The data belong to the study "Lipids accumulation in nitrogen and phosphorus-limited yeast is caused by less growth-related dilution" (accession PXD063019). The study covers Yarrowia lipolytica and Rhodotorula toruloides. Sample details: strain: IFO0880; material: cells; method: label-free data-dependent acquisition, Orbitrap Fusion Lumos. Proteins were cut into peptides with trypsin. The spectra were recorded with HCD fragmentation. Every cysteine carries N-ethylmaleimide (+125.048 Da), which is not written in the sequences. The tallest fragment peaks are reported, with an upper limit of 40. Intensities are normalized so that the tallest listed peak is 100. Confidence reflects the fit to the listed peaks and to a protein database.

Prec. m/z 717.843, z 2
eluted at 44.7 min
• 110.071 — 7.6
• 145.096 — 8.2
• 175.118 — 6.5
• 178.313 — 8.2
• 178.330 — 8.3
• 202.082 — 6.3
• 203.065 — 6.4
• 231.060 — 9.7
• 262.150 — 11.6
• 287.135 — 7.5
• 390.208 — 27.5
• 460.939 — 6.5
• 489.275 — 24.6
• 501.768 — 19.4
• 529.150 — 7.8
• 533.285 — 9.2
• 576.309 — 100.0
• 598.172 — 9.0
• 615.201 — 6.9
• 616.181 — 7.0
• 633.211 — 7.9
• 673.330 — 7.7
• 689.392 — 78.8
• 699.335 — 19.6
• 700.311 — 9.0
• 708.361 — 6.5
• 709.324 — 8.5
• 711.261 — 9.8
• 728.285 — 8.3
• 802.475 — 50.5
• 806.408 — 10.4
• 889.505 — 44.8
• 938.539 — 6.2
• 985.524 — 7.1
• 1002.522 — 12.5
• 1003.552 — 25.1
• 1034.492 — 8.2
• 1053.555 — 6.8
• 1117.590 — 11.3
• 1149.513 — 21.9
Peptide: DDSNNSLLSVQSR (confidence 99%)
Modified residues: none
Bonds covered: 11 of 12
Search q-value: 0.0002
Matched peaks: y1 at 175.118 | int. SN at 202.082 | a2 at 203.065 | b2 at 231.060 | y2 at 262.150 | y3 at 390.208 | y4 at 489.275 | b5-NH3 at 529.150 | y5 at 576.309 | b6-H2O at 615.201 | b6-NH3 at 616.181 | b6 at 633.211 | y6 at 689.392 | parent-NH3^2+ at 709.324 | b7-H2O at 728.285 | y7 at 802.475 | y8 at 889.505 | y9 at 1003.552 | y10 at 1117.590
Probable co-eluting peptide: VRYNPTTSDDPVM(ox)QELAAK [z=3] - b4 at 533.285 | y7 at 806.408 | y9 at 1002.522 | b9 at 1034.492 | b10 at 1149.513